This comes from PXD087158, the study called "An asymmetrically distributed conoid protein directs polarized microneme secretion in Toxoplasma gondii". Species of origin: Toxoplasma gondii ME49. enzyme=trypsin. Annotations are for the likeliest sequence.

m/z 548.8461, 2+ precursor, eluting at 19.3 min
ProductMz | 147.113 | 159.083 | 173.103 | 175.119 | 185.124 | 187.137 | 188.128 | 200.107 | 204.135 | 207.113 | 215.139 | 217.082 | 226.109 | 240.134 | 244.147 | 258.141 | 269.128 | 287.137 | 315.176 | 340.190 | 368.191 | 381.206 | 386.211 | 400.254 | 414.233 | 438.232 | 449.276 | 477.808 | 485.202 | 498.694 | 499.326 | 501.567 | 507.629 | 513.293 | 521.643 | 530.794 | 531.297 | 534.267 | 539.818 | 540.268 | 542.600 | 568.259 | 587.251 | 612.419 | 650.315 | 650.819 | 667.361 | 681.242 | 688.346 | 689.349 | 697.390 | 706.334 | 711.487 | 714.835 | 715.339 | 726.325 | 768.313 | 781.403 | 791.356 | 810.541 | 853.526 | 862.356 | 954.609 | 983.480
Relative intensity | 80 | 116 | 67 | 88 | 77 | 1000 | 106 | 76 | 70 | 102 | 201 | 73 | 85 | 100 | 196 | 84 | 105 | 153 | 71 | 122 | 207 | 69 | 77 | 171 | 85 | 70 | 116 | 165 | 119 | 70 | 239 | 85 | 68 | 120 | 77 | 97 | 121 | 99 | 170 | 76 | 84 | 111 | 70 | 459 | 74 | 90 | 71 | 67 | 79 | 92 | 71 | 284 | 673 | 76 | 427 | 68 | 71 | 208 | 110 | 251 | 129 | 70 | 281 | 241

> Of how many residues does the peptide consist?
11 amino acid residues.

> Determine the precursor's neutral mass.
1095.678 Da, the result of (m/z minus 1.00728) times 2.

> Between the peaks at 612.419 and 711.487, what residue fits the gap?
The gap amounts to 99.068; the matching residue is valine (V) at residue mass 99.068.

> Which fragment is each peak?
147.11 -> y1 | 612.42 -> y5 | 711.49 -> y6 | 954.61 -> y9 | 477.81 -> y9^2 | 287.14 -> b4 | 853.53 -> b9 | 269.13 -> b4-H2O | 368.19 -> b5-H2O

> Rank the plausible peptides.
  AAGSVVLVRPK: firm, 99%

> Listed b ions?
b4 and b9.

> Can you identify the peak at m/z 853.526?
The annotation at m/z 853.526 is b9, which stands for the first 9 residues (AAGSVVLVR), charge 1+.